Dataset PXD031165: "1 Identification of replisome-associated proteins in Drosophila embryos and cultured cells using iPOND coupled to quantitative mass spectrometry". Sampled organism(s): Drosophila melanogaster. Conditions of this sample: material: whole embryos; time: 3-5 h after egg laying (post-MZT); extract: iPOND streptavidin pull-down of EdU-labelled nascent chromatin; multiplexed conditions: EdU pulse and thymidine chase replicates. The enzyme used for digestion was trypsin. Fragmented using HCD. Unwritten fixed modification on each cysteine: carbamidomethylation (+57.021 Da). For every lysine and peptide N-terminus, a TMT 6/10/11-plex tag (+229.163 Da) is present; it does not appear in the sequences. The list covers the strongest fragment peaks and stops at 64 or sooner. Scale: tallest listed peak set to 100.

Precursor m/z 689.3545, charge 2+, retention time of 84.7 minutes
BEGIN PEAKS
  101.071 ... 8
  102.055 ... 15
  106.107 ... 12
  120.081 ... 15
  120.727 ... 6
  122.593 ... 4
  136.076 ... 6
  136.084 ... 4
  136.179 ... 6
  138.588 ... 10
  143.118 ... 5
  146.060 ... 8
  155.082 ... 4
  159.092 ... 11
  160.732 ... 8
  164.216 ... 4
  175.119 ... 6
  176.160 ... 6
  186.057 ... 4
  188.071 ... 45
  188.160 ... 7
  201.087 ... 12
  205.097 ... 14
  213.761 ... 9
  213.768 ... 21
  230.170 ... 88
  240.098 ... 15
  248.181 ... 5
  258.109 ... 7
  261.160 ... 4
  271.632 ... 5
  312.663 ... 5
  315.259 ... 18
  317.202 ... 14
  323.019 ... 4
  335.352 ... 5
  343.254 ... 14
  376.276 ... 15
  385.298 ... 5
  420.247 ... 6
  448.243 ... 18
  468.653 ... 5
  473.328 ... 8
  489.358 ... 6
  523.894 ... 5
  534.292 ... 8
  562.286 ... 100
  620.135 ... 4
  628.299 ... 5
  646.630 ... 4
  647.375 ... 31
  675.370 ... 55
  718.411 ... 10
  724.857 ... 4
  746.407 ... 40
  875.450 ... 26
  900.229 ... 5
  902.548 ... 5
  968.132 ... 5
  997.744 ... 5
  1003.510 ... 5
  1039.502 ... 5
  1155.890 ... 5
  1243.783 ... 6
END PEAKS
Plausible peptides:
1. SMNLAEQAVW: confident
Elemental formula: C58[13C]4H97N14[15N]O18S; Theoretical neutral mass: 1376.6961 Da; Explained intensity: 54%; Backbone bonds with an ion: 8 of 9; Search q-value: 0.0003; Species: Drosophila melanogaster; Measured neutral mass: 1376.694 Da; Specificity: one end was not made by the enzyme; Stretches of unproven order: A8-V9
Ion assignments: 101.071 [imm Q] | 102.055 [imm E] | 159.092 [imm W] | 205.097 [y1] | 230.170 [tag ion] | 317.202 [b1] | 420.247 [a2] | 448.243 [b2] | 534.292 [a3] | 562.286 [b3] | 647.375 [a4] | 675.370 [b4] | 718.411 [a5] | 746.407 [b5] | 875.450 [b6] | 1003.510 [b7]